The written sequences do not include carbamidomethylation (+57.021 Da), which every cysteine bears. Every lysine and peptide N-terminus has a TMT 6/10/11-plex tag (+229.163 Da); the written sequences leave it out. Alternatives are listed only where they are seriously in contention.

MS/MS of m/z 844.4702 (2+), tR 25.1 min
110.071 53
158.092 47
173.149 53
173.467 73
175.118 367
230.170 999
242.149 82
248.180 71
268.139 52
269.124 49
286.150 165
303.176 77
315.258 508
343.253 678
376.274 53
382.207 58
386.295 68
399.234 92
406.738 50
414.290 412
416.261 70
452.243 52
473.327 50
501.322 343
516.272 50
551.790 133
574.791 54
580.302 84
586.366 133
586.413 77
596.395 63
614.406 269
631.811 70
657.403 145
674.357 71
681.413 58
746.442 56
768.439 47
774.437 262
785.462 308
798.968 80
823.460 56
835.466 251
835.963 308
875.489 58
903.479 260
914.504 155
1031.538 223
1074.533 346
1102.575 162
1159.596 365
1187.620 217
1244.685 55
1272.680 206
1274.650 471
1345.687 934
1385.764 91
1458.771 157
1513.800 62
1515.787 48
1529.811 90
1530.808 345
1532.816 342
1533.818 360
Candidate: IASLCEQAGLLQR
How sure: 0.99
Next best: none found
Calculated mass: 1686.9290 Da
Share of listed intensity explained: 78%
Backbone bonds with an ion: 12 of 12
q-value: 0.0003
Measured neutral mass: 1686.926 Da
Order not shown by the fragments: none
Assigned peaks:
230.170	intact tag
1345.687	y12
343.253	b1
315.258	a1
1274.650	y11
414.290	b2
175.118	y1
1159.596	b9
1074.533	y9
501.322	b3
835.963	precursor-NH3++
785.462	y7
614.406	b4
774.437	b5
903.479	b6
835.466	precursor-H2O++
1031.538	b7
1187.620	y10
1272.680	b10
286.150	y2-NH3
1102.575	b8
914.504	y8
657.403	y6
586.366	y5
399.234	y3-NH3
1385.764	b11
242.149	int LQ
586.413	a4
303.176	y2
416.261	y3
386.295	a2
596.395	b4-H2O
875.489	a6
746.442	a5
1244.685	a10
473.327	a3
158.092	y1-NH3
768.439	y7-NH3

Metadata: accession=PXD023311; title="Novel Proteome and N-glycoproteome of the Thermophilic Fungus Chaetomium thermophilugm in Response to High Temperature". Biological source: Thermochaetoides thermophila. Conditions of this sample: strain: CGMCC 3.17990; material: mycelium; medium: CCM medium; time: 3 days growth; temperature: 30, 50 and 55 °C mixed in one TMT set; fraction: 17. The protease used was trypsin. Instrument used: Q Exactive Plus. Fragmentation used: HCD.